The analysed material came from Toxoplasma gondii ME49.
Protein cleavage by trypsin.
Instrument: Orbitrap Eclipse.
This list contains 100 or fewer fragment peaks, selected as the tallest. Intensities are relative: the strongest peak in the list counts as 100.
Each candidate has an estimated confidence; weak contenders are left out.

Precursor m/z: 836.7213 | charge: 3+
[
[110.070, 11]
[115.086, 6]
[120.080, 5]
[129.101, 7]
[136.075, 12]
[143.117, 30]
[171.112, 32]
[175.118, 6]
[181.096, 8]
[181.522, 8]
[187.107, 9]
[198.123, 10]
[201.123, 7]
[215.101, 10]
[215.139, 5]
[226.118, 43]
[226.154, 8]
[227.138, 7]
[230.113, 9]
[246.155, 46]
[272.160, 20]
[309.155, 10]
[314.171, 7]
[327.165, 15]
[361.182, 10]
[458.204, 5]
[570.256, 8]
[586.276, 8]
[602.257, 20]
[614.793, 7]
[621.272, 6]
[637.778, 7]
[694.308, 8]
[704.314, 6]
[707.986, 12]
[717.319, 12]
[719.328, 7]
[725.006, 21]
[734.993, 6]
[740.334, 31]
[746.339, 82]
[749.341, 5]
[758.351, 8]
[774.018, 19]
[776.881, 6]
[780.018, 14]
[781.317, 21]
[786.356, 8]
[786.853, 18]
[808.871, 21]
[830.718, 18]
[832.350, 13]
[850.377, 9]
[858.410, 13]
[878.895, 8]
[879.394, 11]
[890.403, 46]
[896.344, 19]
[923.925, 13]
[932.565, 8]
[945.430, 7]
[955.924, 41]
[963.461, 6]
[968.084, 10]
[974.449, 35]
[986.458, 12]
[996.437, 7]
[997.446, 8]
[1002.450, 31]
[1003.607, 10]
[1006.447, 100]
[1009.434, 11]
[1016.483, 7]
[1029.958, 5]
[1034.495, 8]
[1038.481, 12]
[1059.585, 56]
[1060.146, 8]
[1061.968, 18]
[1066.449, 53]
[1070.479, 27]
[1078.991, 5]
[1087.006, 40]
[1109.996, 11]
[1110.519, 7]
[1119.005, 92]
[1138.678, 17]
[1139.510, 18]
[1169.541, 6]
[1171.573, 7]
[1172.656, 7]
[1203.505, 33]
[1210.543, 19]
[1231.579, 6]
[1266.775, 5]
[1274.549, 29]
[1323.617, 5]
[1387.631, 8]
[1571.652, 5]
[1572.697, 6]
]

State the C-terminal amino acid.
R, that is, arginine.

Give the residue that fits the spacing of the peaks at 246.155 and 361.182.
gap=115.027; residue=aspartate (D); residue mass=115.027

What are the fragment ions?
y1 = 175.12; y2 = 246.16; y3 = 361.18; y3 2+ = 181.10; y7 = 781.32; y8 = 896.34; y9 = 1009.43; y10 = 1066.45; y11 = 1203.51; y11 2+ = 602.26; y12 = 1274.55; y12 2+ = 637.78; y13 = 1387.63; y13 2+ = 694.31; y14 2+ = 758.35; y15 2+ = 808.87; y16 2+ = 890.40; y17 2+ = 955.92; y18 2+ = 1006.45; y19 2+ = 1070.48; y20 2+ = 1119.01; y20 3+ = 746.34; y21 2+ = 1169.54; y21 3+ = 780.02; b2 = 171.11; b3 = 272.16; y4-H2O = 458.20; y7-CH4SO = 717.32; y8-CH4SO = 832.35; y9-CH4SO = 945.43; y10-CH4SO = 1002.45; y11-CH4SO = 1139.51; y11-CH4SO 2+ = 570.26; y12-CH4SO = 1210.54; y14-H2O 2+ = 749.34; y16-CH4SO 2+ = 858.41; y17-CH4SO 2+ = 923.93; y18-CH4SO 2+ = 974.45; y18-H2O 2+ = 997.45; y19-CH4SO 2+ = 1038.48; y19-NH3 2+ = 1061.97; y20-CH4SO 2+ = 1087.01; y20-H2O 2+ = 1110.00; a2 = 143.12; prec-H2O 3+ = 830.72; int(PQ-CO) = 198.12; int(LT) = 215.14; int(PQ) = 226.12; int(QT) = 230.11; int(TPQ-H2O) = 309.16; int(TPQ) = 327.17; int(PQTMY) = 621.27; imm(H) = 110.07; imm(Y) = 136.08

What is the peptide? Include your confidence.
GLTPQTMYTQIAHGIDSAM(ox)DDAR, near certain